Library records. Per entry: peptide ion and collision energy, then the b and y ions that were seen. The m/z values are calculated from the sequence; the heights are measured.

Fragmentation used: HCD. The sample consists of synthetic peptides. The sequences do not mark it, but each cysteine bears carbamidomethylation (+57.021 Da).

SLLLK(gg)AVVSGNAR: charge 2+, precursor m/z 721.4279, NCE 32
175.119	4 <y1>
201.123	27 <b2>
246.156	2 <y2>
314.207	38 <b3>
360.199	2 <y3>
417.220	10 <y4>
427.292	7 <b4>
504.252	32 <y5>
508.286	13 <y9++>
564.828	12 <y10++>
603.321	40 <y6>
621.370	7 <y11++>
669.429	7 <b5>
702.389	45 <y7>
740.466	4 <b6>
773.426	100 <y8>
839.535	3 <b7>
938.603	2 <b8>
1015.564	53 <y9>
1128.648	23 <y10>
1241.732	7 <y11>

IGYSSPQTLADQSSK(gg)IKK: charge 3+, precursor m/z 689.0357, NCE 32
147.113	16 <y1>
171.113	20 <b2>
275.208	12 <y2>
334.176	5 <b3>
388.292	5 <y3>
402.751	2 <y6++>
559.812	4 <y9++>
630.430	4 <y4>
666.878	7 <y11++>
717.462	4 <y5>
730.907	5 <y12++>
779.433	100 <y13++>
804.494	13 <y6>
822.949	28 <y14++>
834.399	4 <b8>
866.465	29 <y15++>
932.552	16 <y7>
947.997	14 <y16++>
976.508	42 <y17++>
1047.579	23 <y8>
1118.616	39 <y9>
1133.547	5 <b11>
1231.700	17 <y10>
1332.748	20 <y11>
1557.859	7 <y13>

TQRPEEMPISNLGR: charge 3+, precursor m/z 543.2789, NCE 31
175.119	4 <y1>
230.114	4 <b2>
232.140	5 <y2>
306.659	2 <b5++>
345.224	5 <y3>
371.180	14 <b6++>
378.722	41 <y7++>
386.215	6 <b3>
436.700	13 <b7++>
444.242	1 <y8++>
459.267	12 <y4>
483.267	1 <b4>
485.227	9 <b8++>
546.299	100 <y5>
612.310	9 <b5>
659.383	34 <y6>
699.862	6 <y12++>
741.353	81 <b6>
756.436	84 <y7>
763.891	1 <y13++>
872.393	62 <b7>
887.477	2 <y8>
1082.530	1 <b9>

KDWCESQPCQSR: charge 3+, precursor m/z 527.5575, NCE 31
175.119	2 <y1>
244.129	2 <b2>
262.151	4 <y2>
324.150	41 <y5++>
360.145	3 <b5++>
390.210	7 <y3>
403.661	4 <b6++>
430.208	5 <b3>
516.216	2 <b8++>
550.240	12 <y4>
590.239	10 <b4>
647.293	100 <y5>
719.282	14 <b5>
775.352	2 <y6>
806.314	8 <b6>
862.384	1 <y7>
934.372	6 <b7>

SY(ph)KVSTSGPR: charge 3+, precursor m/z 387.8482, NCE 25
136.589	2 <y2++>
165.100	2 <y3++>
175.119	5 <y1>
208.616	5 <y4++>
230.086	1 <b3++>
259.140	4 <y5++>
272.172	13 <y2>
279.620	2 <b4++>
323.136	7 <b5++>
329.193	43 <y3>
331.069	18 <b2>
373.660	3 <b6++>
416.225	100 <y4>
459.164	14 <b3>
517.273	31 <y5>
537.753	24 <y9++>
558.232	15 <b4>
604.305	17 <y6>
645.264	6 <b5>
703.373	3 <y7>
746.312	1 <b6>

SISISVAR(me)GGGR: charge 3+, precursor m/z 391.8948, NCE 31
175.119	2 <y1>
201.123	10 <b2>
288.155	3 <b3>
343.706	2 <y7++>
346.183	4 <y4>
387.222	14 <y8++>
443.764	8 <y9++>
487.281	100 <y10++>

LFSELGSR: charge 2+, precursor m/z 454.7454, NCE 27
175.119	1 <y1>
261.160	15 <b2>
319.172	10 <y3>
348.192	2 <b3>
398.203	2 <y7++>
432.257	13 <y4>
477.234	1 <b4>
561.299	9 <y5>
648.331	100 <y6>
795.400	19 <y7>

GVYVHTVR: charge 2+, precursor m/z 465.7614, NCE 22
157.097	11 <b2>
175.119	6 <y1>
256.651	12 <y4++>
274.187	4 <y2>
306.185	15 <y5++>
320.160	36 <b3>
375.235	18 <y3>
378.706	3 <b7++>
387.716	100 <y6++>
419.229	10 <b4>
437.251	5 <y7++>
512.294	68 <y4>
556.288	8 <b5>
611.362	34 <y5>
657.336	3 <b6>
756.404	2 <b7>
774.426	46 <y6>

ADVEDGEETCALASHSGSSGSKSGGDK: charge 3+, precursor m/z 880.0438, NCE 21
147.113	3 <y1>
187.071	10 <b2>
286.140	37 <b3>
415.182	31 <b4>
483.728	2 <y11++>
527.244	3 <y12++>
530.209	32 <b5>
587.231	6 <b6>
595.773	5 <y13++>
639.289	14 <y14++>
674.808	15 <y15++>
716.273	14 <b7>
731.350	8 <y16++>
766.869	11 <y17++>
845.316	12 <b8>
846.884	18 <y18++>
897.408	40 <y19++>
946.364	4 <b9>
961.929	53 <y20++>
966.449	2 <y11>
1026.450	20 <y21++>
1054.961	76 <y22++>
1112.475	100 <y23++>
1176.996	70 <y24++>
1226.530	6 <y25++>
1246.509	3 <b26++>
1290.515	3 <b12>
1361.553	2 <b13>

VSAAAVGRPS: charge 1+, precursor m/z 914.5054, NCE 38
187.108	11 <b2>
203.103	75 <y2>
258.145	32 <b3>
329.182	65 <b4>
359.204	9 <y3>
400.219	100 <b5>
416.225	12 <y4>
499.287	17 <b6>
515.294	7 <y5>
556.309	3 <b7>
586.331	7 <y6>
657.368	5 <y7>
712.410	54 <b8>
728.405	5 <y8>
809.463	10 <b9>
815.437	2 <y9>

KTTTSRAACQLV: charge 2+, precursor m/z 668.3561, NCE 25
118.086	1 <y1>
230.150	4 <b2>
231.170	4 <y2>
331.198	1 <b3>
359.229	2 <y3>
489.245	2 <b9++>
519.260	4 <y4>
553.275	36 <b10++>
553.785	9 <y10++>
604.309	2 <y11++>
609.817	100 <b11++>
661.334	1 <y6>
675.378	2 <b6>
746.416	1 <b7>
817.453	6 <b8>
904.467	2 <y8>
977.483	2 <b9>
1005.515	3 <y9>
1105.542	2 <b10>
1106.562	10 <y10>
1207.610	10 <y11>

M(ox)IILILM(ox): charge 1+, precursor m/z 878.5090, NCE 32
166.053	15 <y1>
261.127	34 <b2>
279.137	28 <y2>
374.211	100 <b3>
392.221	5 <y3>
487.295	58 <b4>
505.305	5 <y4>
600.379	13 <b5>

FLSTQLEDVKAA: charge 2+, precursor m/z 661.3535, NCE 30
161.092	15 <y2>
261.160	78 <b2>
289.187	51 <y3>
348.192	19 <b3>
388.255	27 <y4>
437.237	3 <y8++>
449.239	2 <b4>
487.761	3 <y9++>
503.282	17 <y5>
531.277	3 <y10++>
577.298	6 <b5>
587.819	2 <y11++>
616.830	1 <b11++>
632.325	25 <y6>
690.382	4 <b6>
745.409	31 <y7>
819.425	2 <b7>
873.468	15 <y8>
934.452	6 <b8>
974.515	23 <y9>
1033.520	3 <b9>
1061.547	100 <y10>
1174.631	8 <y11>